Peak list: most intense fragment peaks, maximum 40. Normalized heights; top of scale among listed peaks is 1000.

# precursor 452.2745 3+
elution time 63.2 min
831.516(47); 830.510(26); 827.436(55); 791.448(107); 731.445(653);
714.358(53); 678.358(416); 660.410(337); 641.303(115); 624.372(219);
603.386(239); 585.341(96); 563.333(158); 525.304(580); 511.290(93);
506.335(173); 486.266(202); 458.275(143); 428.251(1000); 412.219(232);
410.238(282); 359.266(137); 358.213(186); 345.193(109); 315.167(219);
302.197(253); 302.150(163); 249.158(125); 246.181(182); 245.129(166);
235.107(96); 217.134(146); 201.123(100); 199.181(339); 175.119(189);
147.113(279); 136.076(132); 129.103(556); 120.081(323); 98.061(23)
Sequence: DAKIPVAGPFLVK (confidence 99%)
Formula: C65H107N15O16; Theoretical neutral mass: 1353.8020 Da; Mass error: -0.3 ppm; From protein: Insulin-like growth factor 2 mRNA-binding protein 3 (Igf2bp3, Q9CPN8); Location: 24-36; Protein's organism: Mus musculus; Precursor neutral mass: 1353.802 Da; Residues the ladder does not order: D1-K3
Fragment matches: immonium F at 120.081, y1-H2O at 129.103, y1 at 147.113, int. PF-CO at 217.134, int. PF at 245.129, y2 at 246.181, int. GPF at 302.150, y5^2+ at 302.197, b3 at 315.167, int. PFL at 358.213, y3 at 359.266, b4-H2O at 410.238, b4 at 428.251, y4 at 506.335, b5 at 525.304, y5 at 603.386, b6 at 624.372, y6 at 660.410, y7 at 731.445, y8 at 830.510

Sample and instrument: The sample material stems from Mus musculus. The sample: material: nuclear extract; extract: GFP-trap immunoprecipitate. The proteins had been digested by trypsin. MS/MS on Q Exactive HF-X, fragmentation by HCD.